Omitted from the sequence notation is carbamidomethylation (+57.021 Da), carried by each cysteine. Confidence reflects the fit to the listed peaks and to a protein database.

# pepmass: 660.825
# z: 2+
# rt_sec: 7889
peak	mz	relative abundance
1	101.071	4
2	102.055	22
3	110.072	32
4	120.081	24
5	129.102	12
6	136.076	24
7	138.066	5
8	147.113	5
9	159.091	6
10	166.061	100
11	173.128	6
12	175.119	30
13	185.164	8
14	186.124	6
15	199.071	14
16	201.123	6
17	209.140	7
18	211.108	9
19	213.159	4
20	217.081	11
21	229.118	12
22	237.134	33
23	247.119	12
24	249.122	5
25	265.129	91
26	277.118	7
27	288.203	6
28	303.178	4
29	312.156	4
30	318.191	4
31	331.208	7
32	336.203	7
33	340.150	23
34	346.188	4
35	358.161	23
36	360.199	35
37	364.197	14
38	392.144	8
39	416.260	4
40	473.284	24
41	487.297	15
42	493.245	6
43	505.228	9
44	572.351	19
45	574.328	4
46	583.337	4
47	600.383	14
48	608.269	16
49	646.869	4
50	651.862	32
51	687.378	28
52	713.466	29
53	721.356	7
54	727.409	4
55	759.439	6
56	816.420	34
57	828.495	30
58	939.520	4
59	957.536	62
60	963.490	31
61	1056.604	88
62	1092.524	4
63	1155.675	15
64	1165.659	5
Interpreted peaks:
- y1, 175.119
- y2, 303.178
- y3, 360.199
- y4, 473.284
- y5, 572.351
- y6, 687.378
- y7, 816.420
- y8, 963.490
- y9, 1092.524
- b2, 229.118
- b3, 358.161
- b4, 505.228
- b2-H2O, 211.108
- b3-H2O, 340.150
- a2, 201.123
- int. FED, 392.144
- imm. Q, 101.071
- imm. E, 102.055
- imm. F, 120.081
Possible peptides:
1. (+27.99)-ISEFEDVIGQR - 85%
Calculated mass: 1319.6357 Da
Share of listed intensity explained: 31%
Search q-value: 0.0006
Species: Mus musculus

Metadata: Organism: Mus musculus. The sample: genotype: wild type; material: kidney; extract: integral membrane fraction (carbonate-extracted); time: adult. The digesting enzyme was trypsin.